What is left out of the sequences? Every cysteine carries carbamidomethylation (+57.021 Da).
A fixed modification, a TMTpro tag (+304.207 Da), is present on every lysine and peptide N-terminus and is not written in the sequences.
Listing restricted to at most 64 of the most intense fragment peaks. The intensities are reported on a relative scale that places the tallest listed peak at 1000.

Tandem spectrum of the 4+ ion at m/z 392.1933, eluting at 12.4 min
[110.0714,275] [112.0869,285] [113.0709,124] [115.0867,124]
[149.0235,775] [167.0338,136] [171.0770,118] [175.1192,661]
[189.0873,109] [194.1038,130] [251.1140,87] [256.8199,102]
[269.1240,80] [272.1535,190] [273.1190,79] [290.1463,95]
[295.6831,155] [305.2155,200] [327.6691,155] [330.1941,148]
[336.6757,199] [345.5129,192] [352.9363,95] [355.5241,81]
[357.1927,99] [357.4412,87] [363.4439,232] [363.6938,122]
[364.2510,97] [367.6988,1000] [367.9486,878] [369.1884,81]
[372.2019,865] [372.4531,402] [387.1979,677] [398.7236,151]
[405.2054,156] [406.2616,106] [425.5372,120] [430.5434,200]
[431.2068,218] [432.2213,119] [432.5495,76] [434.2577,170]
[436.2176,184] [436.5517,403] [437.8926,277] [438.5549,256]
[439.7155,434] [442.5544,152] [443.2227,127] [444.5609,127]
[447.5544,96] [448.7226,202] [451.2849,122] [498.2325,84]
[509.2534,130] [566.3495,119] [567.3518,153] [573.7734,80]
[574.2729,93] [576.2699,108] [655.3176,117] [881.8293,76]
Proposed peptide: ERS[+79.9663]HERPDR, 0.99
Monoisotopic mass: 1564.7432 Da; Mass error: +0.6 ppm; Backbone bonds with an ion: 8 of 8; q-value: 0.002; Protein match: PHD and RING finger domain-containing protein 1 (PHRF1, Q9P1Y6); Protein positions: 1140-1148; Protein's organism: Homo sapiens; Stretches of unproven order: none
Peak annotations:
110.0714: imm(H)
112.0869: imm(R-17)
175.1192: y(1)
194.1038: y(3)^2
272.1535: y(4)^2
273.1190: y(2)-17
290.1463: y(2)
295.6831: b(2)^2
305.2155: cleaved tag
327.6691: y(5)-18^2
330.1941: b(3)-98^2
336.6757: y(5)^2
367.6988: precursor-98^4
367.9486: precursor-98^4 isotope
369.1884: y(3)-18
387.1979: y(3)
398.7236: b(4)-98^2
405.2054: y(6)^2
406.2616: a(1)
434.2577: b(1)
439.7155: y(7)-98^2
498.2325: internal ERPD
655.3176: y(5)-17

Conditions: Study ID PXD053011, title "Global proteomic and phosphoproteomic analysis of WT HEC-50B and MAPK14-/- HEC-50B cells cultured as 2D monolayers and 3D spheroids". The biological material was derived from Homo sapiens. The digesting enzyme was trypsin. The peptide ions were fragmented by HCD; the mass spectrometer was Orbitrap Exploris 480.